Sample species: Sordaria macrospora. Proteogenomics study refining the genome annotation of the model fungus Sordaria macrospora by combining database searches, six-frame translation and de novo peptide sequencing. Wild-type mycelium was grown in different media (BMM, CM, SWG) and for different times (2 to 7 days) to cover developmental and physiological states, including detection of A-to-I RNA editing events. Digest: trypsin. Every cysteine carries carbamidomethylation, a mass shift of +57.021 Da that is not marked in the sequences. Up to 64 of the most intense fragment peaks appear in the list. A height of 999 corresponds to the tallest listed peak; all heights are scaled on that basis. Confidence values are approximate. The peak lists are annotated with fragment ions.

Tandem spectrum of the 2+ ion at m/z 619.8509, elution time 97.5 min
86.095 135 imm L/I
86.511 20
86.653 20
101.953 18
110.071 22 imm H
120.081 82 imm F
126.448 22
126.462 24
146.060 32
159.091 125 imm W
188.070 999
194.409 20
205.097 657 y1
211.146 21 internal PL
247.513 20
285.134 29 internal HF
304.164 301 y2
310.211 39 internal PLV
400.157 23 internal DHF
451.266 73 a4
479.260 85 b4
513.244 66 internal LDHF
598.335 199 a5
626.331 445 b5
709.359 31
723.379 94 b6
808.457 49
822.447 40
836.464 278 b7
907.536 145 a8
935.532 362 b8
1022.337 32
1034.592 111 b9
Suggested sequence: LLDHFPLVVW
Certainty: 99%
Could also be: -
PTMs: none; Error: +1.1 ppm; Share of listed intensity explained: 71%; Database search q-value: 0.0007; From protein: fumarate hydratase (SMACR_05224, A0A8S8ZTA8); Peptide ends: one end was not made by the enzyme; Order not shown by the fragments: L1-H4